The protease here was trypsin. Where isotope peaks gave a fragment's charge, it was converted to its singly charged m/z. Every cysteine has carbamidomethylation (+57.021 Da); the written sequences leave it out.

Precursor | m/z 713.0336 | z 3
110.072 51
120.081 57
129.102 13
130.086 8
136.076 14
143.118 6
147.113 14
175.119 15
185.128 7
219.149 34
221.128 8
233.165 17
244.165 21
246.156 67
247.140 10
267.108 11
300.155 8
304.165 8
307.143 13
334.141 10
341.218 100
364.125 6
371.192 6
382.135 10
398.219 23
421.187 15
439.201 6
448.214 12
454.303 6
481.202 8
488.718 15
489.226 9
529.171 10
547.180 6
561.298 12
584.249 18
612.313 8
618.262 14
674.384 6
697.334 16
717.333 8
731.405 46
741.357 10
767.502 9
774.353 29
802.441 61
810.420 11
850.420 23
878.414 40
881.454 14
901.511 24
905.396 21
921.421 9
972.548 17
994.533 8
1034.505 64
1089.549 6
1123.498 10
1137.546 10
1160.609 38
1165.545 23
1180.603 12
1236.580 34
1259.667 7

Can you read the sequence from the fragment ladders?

Taking the precursor at m/z 713.0336 with its charge of 3+, we get a neutral mass of 2136.079 Da.

y ions: C-terminus first, starting mass water plus a proton (19.018):
y1 175.119: +156.101 = R
y2 246.156: +71.037 = A
y4 448.214: +202.058 = possibly A + M, or D + S (order not shown)
y5 561.298: +113.084 = L/I
y6 674.384: +113.086 = L/I
y7 731.405: +57.021 = G
y8 802.441: +71.036 = A
y9 901.511: +99.070 = V
y10 972.548: +71.037 = A
y12 1160.609: +188.061 = possibly G + M, or S + T (order not shown)
y13 1259.667: +99.058 = V
MH+ - last y ion: 877.42 = residues left unassigned

b series, read from the N-terminus, beginning at a proton (1.007):
b? 398.219: +397.212 = residues left unassigned
b? 612.313: +214.094 = possibly D + V (order not shown)
b? 741.357: +129.044 = E
b? 878.414: +137.057 = H
b? 1034.505: +156.091 = possibly R, or G + V (order not shown)
b? 1165.545: +131.040 = M
b? 1236.580: +71.035 = A

b 1034.505 plus y 1160.609 differs from the neutral mass plus two protons by 57.02 = G

Combined: [gap 397.212][gap 214.094]EHVGMAVAGLL[gap 202.058]AR. These steps give only the mass of each gap. L is written for L/I.

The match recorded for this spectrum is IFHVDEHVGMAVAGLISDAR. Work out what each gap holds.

397.212 Da is IFH, whose residues add up to 397.211.
214.094 Da is VD, whose residues add up to 214.095.
202.058 Da is SD, whose residues add up to 202.059.
Total: 2136.079 Da calculated, 2136.079 Da from the precursor.

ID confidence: secure, 99%
Ion assignments: 175.119 (y1) | 246.156 (y2) | 448.214 (y4) | 561.298 (y5) | 674.384 (y6) | 731.405 (y7) | 802.441 (y8) | 901.511 (y9) | 972.548 (y10) | 1160.609 (y12) | 1259.667 (y13) | 398.219 (b3) | 612.313 (b5) | 741.357 (b6) | 878.414 (b7) | 1034.505 (b9) | 1165.545 (b10) | 1236.580 (b11) | 233.165 (a2) | 850.420 (a7) | 1137.546 (a10) | 267.108 (int(EH)) | 341.218 (int(VAGL)) | 364.125 (int(DEH-H2O)) | 382.135 (int(DEH)) | 481.202 (int(HVDE)) | 110.072 (imm H) | 120.081 (imm F)